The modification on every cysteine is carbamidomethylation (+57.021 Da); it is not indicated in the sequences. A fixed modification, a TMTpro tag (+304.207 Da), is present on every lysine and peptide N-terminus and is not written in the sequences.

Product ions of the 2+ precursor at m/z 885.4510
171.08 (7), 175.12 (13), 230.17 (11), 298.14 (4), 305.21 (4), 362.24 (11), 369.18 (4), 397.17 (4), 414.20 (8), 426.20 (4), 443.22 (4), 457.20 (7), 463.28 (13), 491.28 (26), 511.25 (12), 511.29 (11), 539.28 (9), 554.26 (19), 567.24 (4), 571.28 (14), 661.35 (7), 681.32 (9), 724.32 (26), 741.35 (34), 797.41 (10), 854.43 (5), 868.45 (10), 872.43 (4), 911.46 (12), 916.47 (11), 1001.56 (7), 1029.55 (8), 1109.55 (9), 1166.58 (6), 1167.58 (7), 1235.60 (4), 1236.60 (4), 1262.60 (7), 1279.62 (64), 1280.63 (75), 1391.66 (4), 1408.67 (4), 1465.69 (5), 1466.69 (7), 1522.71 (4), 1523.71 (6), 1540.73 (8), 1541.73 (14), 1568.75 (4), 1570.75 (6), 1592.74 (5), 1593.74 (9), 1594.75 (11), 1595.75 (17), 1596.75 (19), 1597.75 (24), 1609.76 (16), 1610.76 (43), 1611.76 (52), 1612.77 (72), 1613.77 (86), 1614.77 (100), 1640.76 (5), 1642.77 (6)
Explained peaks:
y(1) +R 175.12
y(5) 571.28
y(7) +P[Oxidation]G 741.35
y(8) +L 854.43
y(9) +G 911.46
y(11) +PT 1109.55
y(12) +G 1166.58
y(13) +P[Oxidation] 1279.62
y(14) +E 1408.67
b(1) +G 362.24
b(2) +E 491.28
b(4) +P[Oxidation]G 661.35
b(7) +PTG 916.47
b(8) +L 1029.55
y(4)-NH3 457.20
y(5)-NH3 554.26
y(7)-NH3 724.32
y(13)-NH3 1262.60
a(2) 463.28
a(8) 1001.56
int. P[Oxidation]GPT 369.18
int. EP[Oxidation]GP 397.17
int. P[Oxidation]GPTG 426.20
int. P[Oxidation]GPTGL 539.28
int. P[Oxidation]GPP[Oxidation]GE 567.24
cleaved tag 305.21
y(12) isotope 1167.58
y(13) isotope 1280.63
Likeliest peptide: GEP[Oxidation]GPTGLP[Oxidation]GPP[Oxidation]GER
Confidence: more likely than not
Neutral mass: 1768.887 Da

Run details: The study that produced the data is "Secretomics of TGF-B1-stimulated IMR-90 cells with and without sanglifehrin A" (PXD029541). The sample derives from Homo sapiens. Digested with trypsin.